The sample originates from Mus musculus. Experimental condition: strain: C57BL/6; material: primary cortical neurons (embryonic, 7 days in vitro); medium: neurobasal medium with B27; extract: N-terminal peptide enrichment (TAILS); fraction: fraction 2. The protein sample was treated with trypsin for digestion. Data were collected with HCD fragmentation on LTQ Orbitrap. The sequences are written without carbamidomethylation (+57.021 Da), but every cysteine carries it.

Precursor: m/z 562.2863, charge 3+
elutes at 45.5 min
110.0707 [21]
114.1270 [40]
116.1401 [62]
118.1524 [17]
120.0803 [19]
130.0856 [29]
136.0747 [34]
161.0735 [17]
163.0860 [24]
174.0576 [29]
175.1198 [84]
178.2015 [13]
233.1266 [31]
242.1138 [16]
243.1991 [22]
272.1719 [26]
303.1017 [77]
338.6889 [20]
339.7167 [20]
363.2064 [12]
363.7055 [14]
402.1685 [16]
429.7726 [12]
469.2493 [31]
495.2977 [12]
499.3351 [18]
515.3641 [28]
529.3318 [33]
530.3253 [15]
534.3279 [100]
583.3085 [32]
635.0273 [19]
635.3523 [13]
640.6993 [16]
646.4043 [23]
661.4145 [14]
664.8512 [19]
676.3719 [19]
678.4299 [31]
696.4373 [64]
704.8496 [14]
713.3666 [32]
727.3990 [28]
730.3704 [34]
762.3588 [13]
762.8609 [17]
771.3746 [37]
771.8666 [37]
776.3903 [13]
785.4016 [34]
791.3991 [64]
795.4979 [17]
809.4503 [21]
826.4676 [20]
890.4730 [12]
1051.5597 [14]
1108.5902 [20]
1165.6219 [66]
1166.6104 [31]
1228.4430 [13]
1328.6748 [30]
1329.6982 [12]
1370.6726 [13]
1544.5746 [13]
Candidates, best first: {"[Dimethyl]-SSGPYGGGGQYFAK[Dimethyl]PR": 0.90}
Mods: dimethylation on the N-terminus and dimethylation on K14; Theoretical neutral mass: 1683.8369 Da; Intensity explained: 27%; Bonds covered: 10 of 15; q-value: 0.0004; Protein's organism: Mus musculus; Observed mass: 1683.837 Da
Peak labels: y(1) 175.1198, y(2) 272.1719, y(4) 499.3351, y(5) 646.4043, y(9) 1051.5597, y(10) 1108.5902, y(11) 1165.6219, y(11)(2+) 583.3085, y(12) 1328.6748, y(13)(2+) 713.3666, y(15)(2+) 785.4016, y(13)-NH3(2+) 704.8496, y(15)-H2O(2+) 776.3903, b(3)-H2O 242.1138, immonium F 120.0803, immonium Y 136.0747